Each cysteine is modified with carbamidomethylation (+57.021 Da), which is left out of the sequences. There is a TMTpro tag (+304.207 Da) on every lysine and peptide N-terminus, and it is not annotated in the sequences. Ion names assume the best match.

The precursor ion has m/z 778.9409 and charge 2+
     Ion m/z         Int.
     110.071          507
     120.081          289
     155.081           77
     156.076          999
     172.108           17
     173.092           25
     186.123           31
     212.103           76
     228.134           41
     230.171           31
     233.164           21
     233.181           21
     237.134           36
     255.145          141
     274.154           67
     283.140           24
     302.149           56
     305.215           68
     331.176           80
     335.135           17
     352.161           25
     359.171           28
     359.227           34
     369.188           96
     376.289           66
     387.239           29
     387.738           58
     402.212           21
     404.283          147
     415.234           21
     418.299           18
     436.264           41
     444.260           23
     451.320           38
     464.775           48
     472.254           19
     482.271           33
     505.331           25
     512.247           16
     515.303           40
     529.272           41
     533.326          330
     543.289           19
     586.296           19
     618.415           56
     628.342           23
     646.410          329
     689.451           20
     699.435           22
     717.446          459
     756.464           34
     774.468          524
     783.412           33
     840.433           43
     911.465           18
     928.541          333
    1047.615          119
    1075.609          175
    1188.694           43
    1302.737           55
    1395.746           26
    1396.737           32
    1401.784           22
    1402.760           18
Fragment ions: 110.071 imm. H, 120.081 imm. F, 155.081 int(GP), 156.076 y1, 212.103 int(GPG), 228.134 int(IN), 237.134 y2-H2O, 255.145 y2, 283.140 int(AGPG), 302.149 int(PGF), 305.215 cleaved tag, 352.161 y3-NH3, 359.171 int(GPGF), 369.188 y3, 376.289 a1, 404.283 b1, 415.234 int(PGFI), 482.271 y4, 505.331 a2, 529.272 int(PGFIN), 533.326 b2, 618.415 a3, 628.342 int(PGFINV), 646.410 b3, 689.451 a4, 699.435 b4-H2O, 717.446 b4, 774.468 b5, 783.412 y7, 840.433 y8, 911.465 y9, 928.541 b7, 1047.615 a8, 1075.609 b8, 1188.694 b9, 1302.737 b10
Interpretation: VEIAGPGFINVH
Probability correct: 0.99
Modified residues: only the fixed ones
Elemental formula: C66[13C]7H114N16[15N]2O19
Theoretical neutral mass: 1555.8683 Da
Error: -0.7 ppm
Share of listed intensity explained: 86%
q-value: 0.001
Source protein: Arginine--tRNA ligase, cytoplasmic (RARS1, P54136)
Residues: 154-165
Taxon: Homo sapiens
Termini: one end was not made by the enzyme
Order not shown by the fragments: P6-G7

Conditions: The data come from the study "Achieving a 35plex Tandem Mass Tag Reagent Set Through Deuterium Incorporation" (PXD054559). Derived from Homo sapiens. Recorded for this sample: material: cells. Protease: trypsin. The technique used to fragment the peptides was HCD.